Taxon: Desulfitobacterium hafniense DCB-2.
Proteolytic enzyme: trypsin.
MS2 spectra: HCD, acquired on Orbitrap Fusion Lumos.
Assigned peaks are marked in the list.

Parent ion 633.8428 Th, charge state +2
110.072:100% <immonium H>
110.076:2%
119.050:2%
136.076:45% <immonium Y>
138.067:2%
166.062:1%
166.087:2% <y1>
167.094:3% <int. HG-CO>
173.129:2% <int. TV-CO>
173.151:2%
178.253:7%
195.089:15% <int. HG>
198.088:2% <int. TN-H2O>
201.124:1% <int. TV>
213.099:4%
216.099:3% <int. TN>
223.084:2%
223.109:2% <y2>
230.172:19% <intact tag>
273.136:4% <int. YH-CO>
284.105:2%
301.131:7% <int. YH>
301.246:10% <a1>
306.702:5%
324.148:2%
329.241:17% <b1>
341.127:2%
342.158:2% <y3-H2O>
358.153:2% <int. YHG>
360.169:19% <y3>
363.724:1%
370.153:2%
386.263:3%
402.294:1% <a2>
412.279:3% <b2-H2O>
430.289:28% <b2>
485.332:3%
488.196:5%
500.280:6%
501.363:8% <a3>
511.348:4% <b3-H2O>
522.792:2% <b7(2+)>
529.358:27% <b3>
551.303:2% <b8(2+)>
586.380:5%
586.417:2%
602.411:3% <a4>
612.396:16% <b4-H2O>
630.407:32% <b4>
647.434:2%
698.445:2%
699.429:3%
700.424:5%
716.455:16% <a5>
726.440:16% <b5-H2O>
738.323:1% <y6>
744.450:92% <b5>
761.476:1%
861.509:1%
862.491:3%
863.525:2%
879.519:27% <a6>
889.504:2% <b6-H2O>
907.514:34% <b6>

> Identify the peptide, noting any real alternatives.
1. [+229.1629]-VTVTNYHGF - 0.99